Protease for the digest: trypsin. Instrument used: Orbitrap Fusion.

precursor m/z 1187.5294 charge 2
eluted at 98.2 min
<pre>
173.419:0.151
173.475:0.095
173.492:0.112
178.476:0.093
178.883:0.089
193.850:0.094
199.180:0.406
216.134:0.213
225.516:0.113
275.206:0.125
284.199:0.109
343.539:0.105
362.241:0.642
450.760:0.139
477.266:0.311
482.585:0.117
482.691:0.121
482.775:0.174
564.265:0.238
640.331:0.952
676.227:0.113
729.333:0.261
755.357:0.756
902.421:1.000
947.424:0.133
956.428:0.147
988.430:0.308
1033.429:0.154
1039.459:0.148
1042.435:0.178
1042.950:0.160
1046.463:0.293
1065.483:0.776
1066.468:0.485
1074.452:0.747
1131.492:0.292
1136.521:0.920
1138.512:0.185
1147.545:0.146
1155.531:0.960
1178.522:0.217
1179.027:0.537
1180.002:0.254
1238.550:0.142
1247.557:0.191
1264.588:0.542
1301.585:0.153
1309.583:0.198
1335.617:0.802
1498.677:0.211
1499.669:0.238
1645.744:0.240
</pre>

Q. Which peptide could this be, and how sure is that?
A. {"IIGDNTDM[Oxidation]YAQAYFDYDSKK": "almost certain"}

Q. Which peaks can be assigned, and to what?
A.
m/z 199.180: a(2)
m/z 216.134: internal SK
m/z 275.206: y(2)
m/z 284.199: b(3)
m/z 362.241: y(3)
m/z 477.266: y(4)
m/z 640.331: y(5)
m/z 729.333: b(7)
m/z 755.357: y(6)
m/z 902.421: y(7)
m/z 956.428: y(16)-CH4SO²⁺
m/z 988.430: y(16)²⁺
m/z 1039.459: b(9)
m/z 1065.483: y(8)
m/z 1074.452: y(18)²⁺
m/z 1136.521: y(9)
m/z 1155.531: precursor-CH4SO²⁺
m/z 1178.522: precursor-H2O²⁺
m/z 1179.027: precursor-NH3²⁺
m/z 1238.550: b(11)
m/z 1247.557: y(10)-NH3
m/z 1264.588: y(10)
m/z 1309.583: b(12)
m/z 1335.617: y(11)
m/z 1498.677: y(12)
m/z 1499.669: y(12)+i
m/z 1645.744: y(13)

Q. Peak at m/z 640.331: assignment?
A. m/z 640.331 = y(5); the last 5 residues (YDSKK), charge 1+.